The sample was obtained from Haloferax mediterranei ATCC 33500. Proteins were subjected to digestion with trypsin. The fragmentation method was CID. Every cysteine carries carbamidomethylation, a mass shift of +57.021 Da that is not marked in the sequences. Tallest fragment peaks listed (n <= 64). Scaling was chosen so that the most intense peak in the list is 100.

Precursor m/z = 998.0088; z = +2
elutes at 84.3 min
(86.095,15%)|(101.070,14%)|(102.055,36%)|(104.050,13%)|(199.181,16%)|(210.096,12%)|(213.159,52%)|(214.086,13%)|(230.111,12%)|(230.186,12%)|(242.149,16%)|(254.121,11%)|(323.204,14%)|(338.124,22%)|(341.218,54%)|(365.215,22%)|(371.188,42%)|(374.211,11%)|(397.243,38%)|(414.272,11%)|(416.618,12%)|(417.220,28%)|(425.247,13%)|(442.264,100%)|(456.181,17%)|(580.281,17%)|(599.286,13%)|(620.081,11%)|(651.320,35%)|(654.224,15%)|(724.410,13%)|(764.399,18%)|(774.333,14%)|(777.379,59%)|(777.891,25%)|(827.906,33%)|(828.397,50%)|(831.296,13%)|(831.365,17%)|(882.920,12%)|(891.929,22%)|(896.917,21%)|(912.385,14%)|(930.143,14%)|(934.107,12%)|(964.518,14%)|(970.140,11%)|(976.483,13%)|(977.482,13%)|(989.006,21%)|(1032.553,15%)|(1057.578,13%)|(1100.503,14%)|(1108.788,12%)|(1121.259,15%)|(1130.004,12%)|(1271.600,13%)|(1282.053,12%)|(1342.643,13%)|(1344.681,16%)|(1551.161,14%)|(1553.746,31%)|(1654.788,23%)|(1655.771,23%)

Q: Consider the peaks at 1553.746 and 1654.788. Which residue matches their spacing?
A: Delta = 101.042; match: threonine (T) (residue mass 101.048).

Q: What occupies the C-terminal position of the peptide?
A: It is arginine (R).

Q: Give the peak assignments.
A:
417.220	y3 +NQR
580.281	y4 +Y
651.320	y5 +A
764.399	y6 +L
964.518	y8 +SI
1271.600	y10 +FC
1342.643	y11 +A
1553.746	y13 +PN
777.379	y13++
1654.788	y14 +T
827.906	y14++
891.929	y15++ +Q
213.159	b2 +VI
341.218	b3 +Q
442.264	b4 +T
1344.681	b12
882.920	y15-H2O++
323.204	b3-H2O
1100.503	b10-H2O
414.272	a4
989.006	prec-H2O++
230.111	internal QT
242.149	internal IQ
86.095	L/I immonium
101.070	Q immonium

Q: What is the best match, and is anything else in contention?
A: VIQTPNAFCSILAYNQR
Estimated confidence: 0.99
Next best: -

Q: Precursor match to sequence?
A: Compared with the calculated m/z (998.0095), the error amounts to -0.7 ppm.

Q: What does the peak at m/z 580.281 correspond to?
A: Ion y4 is the peak at m/z 580.281: the last 4 residues (YNQR), charge 1+.